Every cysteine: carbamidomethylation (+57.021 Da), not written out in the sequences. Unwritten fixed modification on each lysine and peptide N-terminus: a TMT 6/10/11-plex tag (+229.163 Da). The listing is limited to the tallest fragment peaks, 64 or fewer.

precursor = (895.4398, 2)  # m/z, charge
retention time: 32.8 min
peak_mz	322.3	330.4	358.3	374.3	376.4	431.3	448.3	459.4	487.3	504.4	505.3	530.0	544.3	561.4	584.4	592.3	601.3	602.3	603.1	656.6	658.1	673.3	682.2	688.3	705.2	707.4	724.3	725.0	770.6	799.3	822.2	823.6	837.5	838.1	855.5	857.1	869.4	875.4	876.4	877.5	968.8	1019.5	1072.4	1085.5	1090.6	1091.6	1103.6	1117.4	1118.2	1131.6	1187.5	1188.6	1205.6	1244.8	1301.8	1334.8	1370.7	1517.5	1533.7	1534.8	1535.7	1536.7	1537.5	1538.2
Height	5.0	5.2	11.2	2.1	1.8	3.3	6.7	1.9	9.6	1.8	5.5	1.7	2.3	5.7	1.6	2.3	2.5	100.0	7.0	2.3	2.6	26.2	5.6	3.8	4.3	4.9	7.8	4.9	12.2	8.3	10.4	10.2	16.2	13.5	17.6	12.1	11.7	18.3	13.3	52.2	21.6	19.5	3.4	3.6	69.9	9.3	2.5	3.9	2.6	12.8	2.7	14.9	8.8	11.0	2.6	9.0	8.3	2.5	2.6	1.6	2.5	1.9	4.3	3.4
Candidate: QEDAPVVYLGS[Phospho]FR - 99%
PTMs: phosphorylation on S11
Calculated monoisotopic mass: 1788.8651 Da
Precursor error: -0.0 ppm
Share of listed intensity explained: 57%
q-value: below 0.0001
Neutral mass: 1788.865 Da
Stretches of unproven order: F12-R13
Interpreted peaks:
322.3,y2
330.4,a1
358.3,b1
448.3,y4-H3PO4
487.3,b2
561.4,y5-H3PO4
602.3,b3
673.3,b4
724.3,y6-H3PO4
770.6,b5
822.2,y6
869.4,b6
1019.5,y9-H3PO4
1090.6,y10-H3PO4
1091.6,y10-H3PO4 13C
1103.6,a8
1117.4,y9
1131.6,b8
1188.6,y10
1205.6,y11-H3PO4
1244.8,b9
1301.8,b10
1370.7,b11-H3PO4

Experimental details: Sample organism: Homo sapiens. Conditions of this sample: strain: ALL-5 primary acute lymphoblastic leukemia cells; material: cells (G1 phase, elutriated); health: acute lymphoblastic leukemia; medium: Iscove's Modified Dulbecco's Medium with supplements; extract: phosphopeptide enriched (TiO2 and Fe-NTA). Proteolysis: trypsin. Spectra from Orbitrap Fusion Lumos. The fragment scans are low resolution (about ±0.5 m/z).